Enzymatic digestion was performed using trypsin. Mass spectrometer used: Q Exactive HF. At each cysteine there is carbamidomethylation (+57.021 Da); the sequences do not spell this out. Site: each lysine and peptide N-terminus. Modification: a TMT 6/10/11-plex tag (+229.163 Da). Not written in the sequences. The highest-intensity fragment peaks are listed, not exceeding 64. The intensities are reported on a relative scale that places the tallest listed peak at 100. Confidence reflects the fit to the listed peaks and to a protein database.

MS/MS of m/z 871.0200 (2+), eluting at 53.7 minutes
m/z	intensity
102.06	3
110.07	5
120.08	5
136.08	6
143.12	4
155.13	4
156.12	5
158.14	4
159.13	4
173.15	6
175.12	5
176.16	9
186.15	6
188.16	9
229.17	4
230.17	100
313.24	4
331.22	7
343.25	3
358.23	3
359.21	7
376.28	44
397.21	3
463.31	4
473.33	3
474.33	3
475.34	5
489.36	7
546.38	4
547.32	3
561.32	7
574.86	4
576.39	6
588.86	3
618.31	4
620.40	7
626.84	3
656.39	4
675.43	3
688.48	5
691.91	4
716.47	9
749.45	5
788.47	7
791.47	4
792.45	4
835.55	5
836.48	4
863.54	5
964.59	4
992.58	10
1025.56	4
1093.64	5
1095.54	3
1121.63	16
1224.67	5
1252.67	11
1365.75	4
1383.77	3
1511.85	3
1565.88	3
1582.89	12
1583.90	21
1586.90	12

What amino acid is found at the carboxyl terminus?
That is lysine (K).

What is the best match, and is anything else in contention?
EKFEEMIK
Confidence: near certain

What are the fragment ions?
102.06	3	Imm-E
110.07	5	?
120.08	5	Imm-F
136.08	6	?
143.12	4	?
155.13	4	?
156.12	5	?
158.14	4	?
159.13	4	?
173.15	6	?
175.12	5	?
176.16	9	?
186.15	6	?
188.16	9	?
229.17	4	?
230.17	100	intact tag
313.24	4	?
331.22	7	a1
343.25	3	?
358.23	3	?
359.21	7	b1
376.28	44	y1
397.21	3	?
463.31	4	?
473.33	3	?
474.33	3	?
475.34	5	?
489.36	7	y2
546.38	4	?
547.32	3	?
561.32	7	b5^2
574.86	4	?
576.39	6	?
588.86	3	?
618.31	4	?
620.40	7	y3
626.84	3	b6^2
656.39	4	?
675.43	3	?
688.48	5	a2
691.91	4	y7^2
716.47	9	b2
749.45	5	y4
788.47	7	?
791.47	4	?
792.45	4	?
835.55	5	a3
836.48	4	?
863.54	5	b3
964.59	4	a4
992.58	10	b4
1025.56	4	y6
1093.64	5	a5
1095.54	3	?
1121.63	16	b5
1224.67	5	a6
1252.67	11	b6
1365.75	4	b7
1383.77	3	?
1511.85	3	?
1565.88	3	?
1582.89	12	?
1583.90	21	?
1586.90	12	?

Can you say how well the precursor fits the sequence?
The expected m/z is 871.0123, making the error +8.9 ppm.

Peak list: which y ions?
y1, y2, y3, y4, y6 and y7.

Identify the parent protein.
T-complex protein 1 subunit epsilon (Cct5, P80316), residues 283 to 290.